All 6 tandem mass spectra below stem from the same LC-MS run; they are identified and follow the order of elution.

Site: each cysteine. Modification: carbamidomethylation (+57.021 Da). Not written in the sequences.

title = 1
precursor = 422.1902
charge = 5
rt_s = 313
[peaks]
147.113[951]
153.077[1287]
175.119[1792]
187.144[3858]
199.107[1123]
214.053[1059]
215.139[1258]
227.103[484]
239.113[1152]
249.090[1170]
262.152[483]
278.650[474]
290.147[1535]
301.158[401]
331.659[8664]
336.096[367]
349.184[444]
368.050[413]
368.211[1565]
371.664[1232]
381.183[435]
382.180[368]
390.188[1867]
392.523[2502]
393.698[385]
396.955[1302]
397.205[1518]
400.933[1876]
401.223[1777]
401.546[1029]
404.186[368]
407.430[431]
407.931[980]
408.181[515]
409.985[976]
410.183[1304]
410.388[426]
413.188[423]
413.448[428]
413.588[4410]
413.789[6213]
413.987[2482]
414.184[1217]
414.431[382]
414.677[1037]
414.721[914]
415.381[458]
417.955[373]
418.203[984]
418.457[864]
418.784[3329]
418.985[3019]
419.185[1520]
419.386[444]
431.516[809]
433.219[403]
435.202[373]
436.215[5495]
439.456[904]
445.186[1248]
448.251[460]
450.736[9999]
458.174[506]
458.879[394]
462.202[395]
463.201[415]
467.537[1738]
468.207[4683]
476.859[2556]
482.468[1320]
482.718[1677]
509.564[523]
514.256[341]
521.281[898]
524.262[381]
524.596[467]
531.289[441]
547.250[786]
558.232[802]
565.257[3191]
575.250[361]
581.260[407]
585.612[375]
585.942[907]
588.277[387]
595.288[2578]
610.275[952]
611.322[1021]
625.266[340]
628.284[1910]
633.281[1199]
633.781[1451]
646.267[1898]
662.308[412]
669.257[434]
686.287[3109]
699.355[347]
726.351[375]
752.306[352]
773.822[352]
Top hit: [+43.0058]-HGDGGRHGDGYRHPESSSR
Confidence in the match: high
Not ruled out: nothing close
Precursor mass error: +1.0 ppm
Backbone bonds with an ion: 8 of 18
Fragment matches: 153.077: a1, 175.119: y1, 262.152: y2, 331.659: y6++, 349.184: y3, 371.664: b7-H2O++, 392.523: y10+++, 418.203: y4-H2O, 418.784: prec-NH3^5, 418.985: prec-NH3^5 iso1, 419.185: y4-NH3, 436.215: y4, 458.174: b9-NH3++, 514.256: internal-GYRH, 547.250: y5-H2O, 565.257: y5, 585.612: y16+++, 588.277: y10++, 646.267: b12-NH3++, 662.308: y6

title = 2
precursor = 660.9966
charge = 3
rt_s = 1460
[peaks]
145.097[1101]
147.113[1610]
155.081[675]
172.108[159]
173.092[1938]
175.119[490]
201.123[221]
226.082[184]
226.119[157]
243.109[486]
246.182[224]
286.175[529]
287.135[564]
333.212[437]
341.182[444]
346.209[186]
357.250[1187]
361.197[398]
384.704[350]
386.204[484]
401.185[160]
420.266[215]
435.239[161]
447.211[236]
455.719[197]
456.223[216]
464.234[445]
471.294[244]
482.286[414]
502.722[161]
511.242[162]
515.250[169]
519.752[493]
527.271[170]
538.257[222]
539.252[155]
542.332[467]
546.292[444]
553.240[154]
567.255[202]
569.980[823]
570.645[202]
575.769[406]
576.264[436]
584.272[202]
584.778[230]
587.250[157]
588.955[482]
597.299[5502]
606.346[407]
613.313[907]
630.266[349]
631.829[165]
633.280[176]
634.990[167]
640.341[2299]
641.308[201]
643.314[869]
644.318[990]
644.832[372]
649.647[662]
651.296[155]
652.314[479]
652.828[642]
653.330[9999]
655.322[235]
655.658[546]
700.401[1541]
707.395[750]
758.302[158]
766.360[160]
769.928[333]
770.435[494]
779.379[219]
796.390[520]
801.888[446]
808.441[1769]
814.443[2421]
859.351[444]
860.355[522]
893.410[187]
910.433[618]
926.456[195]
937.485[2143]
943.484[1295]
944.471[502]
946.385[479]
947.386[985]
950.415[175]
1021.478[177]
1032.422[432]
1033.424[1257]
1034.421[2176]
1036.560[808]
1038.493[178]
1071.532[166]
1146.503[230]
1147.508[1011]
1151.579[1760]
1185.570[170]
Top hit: [+43.0058]-KAEHSSINQENGTANPIK
Confidence in the match: very high
Not ruled out: nothing close
Precursor mass error: +1.0 ppm
Backbone bonds with an ion: 10 of 17
Fragment matches: 147.113: y1, 172.108: b1, 226.119: b2-NH3, 357.250: y3, 447.211: b8-NH3++, 455.719: b8++, 456.223: b8++ iso1, 471.294: y4, 511.242: b9-NH3++, 519.752: b9++, 527.271: y10-H2O++, 542.332: y5, 575.769: b10-NH3++, 584.272: b10++, 584.778: y11-NH3++, 655.322: prec-NH3+++, 655.658: prec-NH3+++ iso1, 700.401: y7, 779.379: b7-NH3, 796.390: b7, 814.443: y8, 893.410: b8-NH3, 910.433: b8, 926.456: y9-NH3, 943.484: y9, 1021.478: b9-NH3, 1038.493: b9, 1071.532: y10, 1185.570: y11

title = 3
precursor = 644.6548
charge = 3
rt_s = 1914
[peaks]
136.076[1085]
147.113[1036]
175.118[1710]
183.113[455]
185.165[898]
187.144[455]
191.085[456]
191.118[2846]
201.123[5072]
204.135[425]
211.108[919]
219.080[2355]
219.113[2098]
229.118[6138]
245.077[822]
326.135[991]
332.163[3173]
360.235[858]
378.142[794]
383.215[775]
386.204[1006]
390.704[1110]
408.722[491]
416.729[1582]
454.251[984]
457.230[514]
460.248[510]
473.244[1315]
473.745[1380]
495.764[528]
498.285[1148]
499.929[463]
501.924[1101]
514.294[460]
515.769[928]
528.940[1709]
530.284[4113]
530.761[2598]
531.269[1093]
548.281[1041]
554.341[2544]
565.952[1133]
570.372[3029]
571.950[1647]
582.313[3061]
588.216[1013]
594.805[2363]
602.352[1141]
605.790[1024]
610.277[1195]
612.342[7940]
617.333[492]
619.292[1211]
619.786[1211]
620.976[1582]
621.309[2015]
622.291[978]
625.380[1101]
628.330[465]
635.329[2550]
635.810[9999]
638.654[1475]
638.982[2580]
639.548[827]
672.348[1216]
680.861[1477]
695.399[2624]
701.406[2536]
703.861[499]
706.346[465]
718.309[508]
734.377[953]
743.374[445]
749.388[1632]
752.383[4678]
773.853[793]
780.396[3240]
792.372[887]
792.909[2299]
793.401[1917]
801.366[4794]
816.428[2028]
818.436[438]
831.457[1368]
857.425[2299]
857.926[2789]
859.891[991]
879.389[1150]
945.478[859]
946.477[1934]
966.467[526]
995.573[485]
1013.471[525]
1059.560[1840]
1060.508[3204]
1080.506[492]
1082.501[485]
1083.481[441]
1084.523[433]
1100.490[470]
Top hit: AFESHQELASHLQAHAR
Confidence in the match: very high
Not ruled out: nothing close
Precursor mass error: +1.4 ppm
Backbone bonds with an ion: 13 of 16
Fragment matches: 175.118: y1, 191.118: a2, 219.113: b2, 383.215: y3, 416.729: y7++, 454.251: y4, 460.248: y8++, 495.764: y9++, 528.940: y14+++, 571.950: y15+++, 582.313: y5, 610.277: b11-H2O++, 619.292: b11++, 620.976: y16+++, 621.309: y16+++ iso1, 638.654: prec-H2O+++, 638.982: prec-NH3+++, 672.348: y12-NH3++, 680.861: y12++, 695.399: y6, 749.388: y13++, 792.909: y14++, 857.425: y15++, 857.926: y15++ iso1, 1013.471: b9, 1082.501: b10-H2O, 1083.481: b10-NH3, 1100.490: b10

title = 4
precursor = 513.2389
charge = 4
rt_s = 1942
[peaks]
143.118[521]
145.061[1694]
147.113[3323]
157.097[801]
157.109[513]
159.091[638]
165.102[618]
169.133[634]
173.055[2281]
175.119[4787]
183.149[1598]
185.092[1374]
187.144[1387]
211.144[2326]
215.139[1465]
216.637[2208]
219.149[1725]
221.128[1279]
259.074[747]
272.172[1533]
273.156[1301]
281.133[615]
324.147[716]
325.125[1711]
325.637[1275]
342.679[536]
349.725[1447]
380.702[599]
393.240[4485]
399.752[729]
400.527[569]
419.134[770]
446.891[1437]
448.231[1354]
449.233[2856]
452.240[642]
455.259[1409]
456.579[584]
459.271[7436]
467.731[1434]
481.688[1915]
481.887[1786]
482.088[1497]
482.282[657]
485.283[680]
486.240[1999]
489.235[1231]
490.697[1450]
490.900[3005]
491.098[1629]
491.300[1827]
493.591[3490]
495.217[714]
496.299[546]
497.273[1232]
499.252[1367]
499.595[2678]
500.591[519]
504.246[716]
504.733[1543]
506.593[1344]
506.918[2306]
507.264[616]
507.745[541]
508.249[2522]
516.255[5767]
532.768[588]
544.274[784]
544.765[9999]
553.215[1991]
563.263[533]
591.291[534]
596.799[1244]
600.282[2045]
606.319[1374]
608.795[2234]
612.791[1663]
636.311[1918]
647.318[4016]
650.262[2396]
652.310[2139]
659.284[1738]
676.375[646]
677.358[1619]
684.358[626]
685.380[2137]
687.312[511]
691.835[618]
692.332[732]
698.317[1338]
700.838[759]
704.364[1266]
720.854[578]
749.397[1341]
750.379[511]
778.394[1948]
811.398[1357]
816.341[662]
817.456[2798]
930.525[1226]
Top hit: [+43.0058]-EWHGPPSQGPSYHDTRR
Confidence in the match: very high
Not ruled out: nothing close
Precursor mass error: +3.1 ppm
Backbone bonds with an ion: 11 of 16
Fragment matches: 145.061: a1, 157.109: y1-H2O, 159.091: imm. W, 173.055: b1, 175.119: y1, 216.637: y3++, 325.637: b5++, 342.679: y5++, 467.731: y7++, 507.745: y8-NH3++, 516.255: y8++, 544.765: y9++, 553.215: b4, 600.282: y10-NH3++, 608.795: y10++, 650.262: b5, 652.310: y11++, 684.358: y5, 691.835: y12-H2O++, 692.332: y12-H2O++ iso1, 700.838: y12++, 816.341: b7-H2O

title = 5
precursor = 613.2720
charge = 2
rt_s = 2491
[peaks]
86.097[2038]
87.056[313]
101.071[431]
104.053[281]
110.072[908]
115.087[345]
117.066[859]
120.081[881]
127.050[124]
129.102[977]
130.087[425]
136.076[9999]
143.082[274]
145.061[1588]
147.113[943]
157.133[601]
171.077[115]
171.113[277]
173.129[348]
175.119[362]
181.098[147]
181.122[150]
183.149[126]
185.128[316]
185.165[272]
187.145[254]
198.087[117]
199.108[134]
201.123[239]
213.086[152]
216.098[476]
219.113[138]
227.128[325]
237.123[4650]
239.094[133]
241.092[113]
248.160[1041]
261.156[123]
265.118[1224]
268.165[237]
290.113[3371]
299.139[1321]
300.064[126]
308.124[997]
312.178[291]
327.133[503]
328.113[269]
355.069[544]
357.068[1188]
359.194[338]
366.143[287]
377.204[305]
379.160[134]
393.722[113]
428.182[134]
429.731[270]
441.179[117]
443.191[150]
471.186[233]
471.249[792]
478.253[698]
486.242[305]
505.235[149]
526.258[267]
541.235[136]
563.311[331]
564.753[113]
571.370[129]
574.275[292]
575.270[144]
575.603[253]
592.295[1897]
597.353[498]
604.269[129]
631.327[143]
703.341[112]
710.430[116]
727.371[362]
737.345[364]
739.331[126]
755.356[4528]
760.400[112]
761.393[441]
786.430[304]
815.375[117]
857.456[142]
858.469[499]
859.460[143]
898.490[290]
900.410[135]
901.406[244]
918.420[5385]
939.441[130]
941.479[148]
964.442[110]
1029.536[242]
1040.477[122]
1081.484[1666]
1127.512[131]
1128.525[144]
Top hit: [+43.0058]-TYYYNTETK
Confidence in the match: very high
Not ruled out: nothing close
Precursor mass error: -0.4 ppm
Backbone bonds with an ion: 8 of 8
Fragment matches: 87.056: imm. N, 117.066: a1, 129.102: y1-H2O, 130.087: y1-NH3, 136.076: imm. Y, 145.061: b1, 147.113: y1, 198.087: internal-NT-H2O, 216.098: internal-NT, 248.160: y2, 290.113: b2-H2O, 299.139: internal-YY-CO, 308.124: b2, 327.133: internal-YY, 359.194: y3-H2O, 377.204: y3, 379.160: internal-YNT, 441.179: internal-YYN, 443.191: a3, 471.186: b3, 478.253: y4, 575.270: y5-NH3, 592.295: y5, 604.269: prec-H2O++, 737.345: y6-H2O, 755.356: y6, 900.410: y7-H2O, 918.420: y7, 1081.484: y8

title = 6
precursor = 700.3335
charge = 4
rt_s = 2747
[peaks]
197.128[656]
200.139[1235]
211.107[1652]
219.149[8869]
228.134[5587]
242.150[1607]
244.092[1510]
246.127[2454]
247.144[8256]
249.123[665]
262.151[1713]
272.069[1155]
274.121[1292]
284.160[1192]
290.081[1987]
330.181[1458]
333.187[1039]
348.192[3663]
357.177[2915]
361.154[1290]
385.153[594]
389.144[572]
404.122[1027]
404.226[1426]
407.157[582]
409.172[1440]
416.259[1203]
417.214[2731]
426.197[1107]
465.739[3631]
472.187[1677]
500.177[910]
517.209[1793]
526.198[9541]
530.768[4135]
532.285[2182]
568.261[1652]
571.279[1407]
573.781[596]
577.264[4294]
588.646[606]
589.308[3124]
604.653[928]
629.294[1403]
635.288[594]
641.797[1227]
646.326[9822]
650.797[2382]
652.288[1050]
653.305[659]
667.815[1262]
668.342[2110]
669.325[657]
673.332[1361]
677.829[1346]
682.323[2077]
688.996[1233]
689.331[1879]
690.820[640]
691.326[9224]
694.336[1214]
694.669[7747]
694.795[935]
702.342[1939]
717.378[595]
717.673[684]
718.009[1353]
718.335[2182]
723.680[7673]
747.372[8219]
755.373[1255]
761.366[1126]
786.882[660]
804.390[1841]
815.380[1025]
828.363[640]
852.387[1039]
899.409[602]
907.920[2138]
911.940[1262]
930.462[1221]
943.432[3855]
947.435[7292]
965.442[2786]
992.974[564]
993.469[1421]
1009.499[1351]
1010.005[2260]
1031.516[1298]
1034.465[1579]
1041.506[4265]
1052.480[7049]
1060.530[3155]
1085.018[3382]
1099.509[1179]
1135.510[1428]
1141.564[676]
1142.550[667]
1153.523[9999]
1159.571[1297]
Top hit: LNECISPVANEM[+15.9949]NHLPAHSHDLQR
Confidence in the match: very high
Not ruled out: nothing close
Precursor mass error: +0.9 ppm
Backbone bonds with an ion: 12 of 23
Fragment matches: 200.139: a2, 211.107: b2-NH3, 228.134: b2, 284.160: internal-SPV, 357.177: b3, 361.154: internal-CIS, 404.122: internal-NEC, 416.259: y3, 500.177: b4-NH3, 517.209: b4, 530.768: y9++, 629.294: y16+++, 668.342: y5, 694.669: y18+++, 723.680: y19+++, 755.373: y6, 761.366: y20+++, 899.409: y15-NH3++, 907.920: y15++, 943.432: y16++, 992.974: y17++, 1009.499: y18-CH4SO++, 1010.005: y18-CH4SO++ iso1, 1041.506: y18++, 1060.530: y9, 1085.018: y19++, 1141.564: y20++

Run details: The sample derives from Homo sapiens. Enzymatic digestion was performed using trypsin. MS2 fragmentation method: HCD.